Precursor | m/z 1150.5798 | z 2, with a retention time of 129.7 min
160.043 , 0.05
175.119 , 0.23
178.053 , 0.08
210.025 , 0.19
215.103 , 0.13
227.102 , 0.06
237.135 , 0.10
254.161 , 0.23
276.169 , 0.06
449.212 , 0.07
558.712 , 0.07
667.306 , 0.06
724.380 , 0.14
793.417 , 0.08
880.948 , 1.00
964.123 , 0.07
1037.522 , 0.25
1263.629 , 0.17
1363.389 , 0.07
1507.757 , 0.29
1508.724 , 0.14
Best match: DVIPDPRPFPEPAVNNYFGR 0.90
Calculated mass: 2299.1386 Da
Share of listed intensity explained: 73%
Bond coverage: 6 of 19
Source protein: Large ribosomal subunit protein uL23m (LtaPh_2509400, A0A640KI00)
Protein positions: 83-102
Species: Leishmania tarentolae
Neutral mass: 2299.145 Da
Stretches of unproven order: D1-V2, I3-D5, P6-R7, P8-F9, P10-E11, P12-G19
Annotation:
* 175.119 = y(1)+
* 215.103 = b(2)+
* 227.102 = internal PE
* 254.161 = internal PR
* 724.380 = internal PRPFPE
* 793.417 = b(7)+
* 880.948 = y(15)++
* 1037.522 = b(9)+
* 1263.629 = b(11)+
* 1507.757 = y(13)+

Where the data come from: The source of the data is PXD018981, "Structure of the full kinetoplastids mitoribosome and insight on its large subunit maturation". Species in the dataset: Leishmania tarentolae and Trypanosoma cruzi cruzi. Cryo-EM study of mitoribosomes purified from the kinetoplastid parasites Leishmania tarentolae and Trypanosoma cruzi. Proteomics of the purified mitoribosome samples identifies their protein composition. The two species are analysed separately, without a treatment comparison. The digestion used trypsin. For these measurements the instrument was Q Exactive and fragmentation was done by HCD.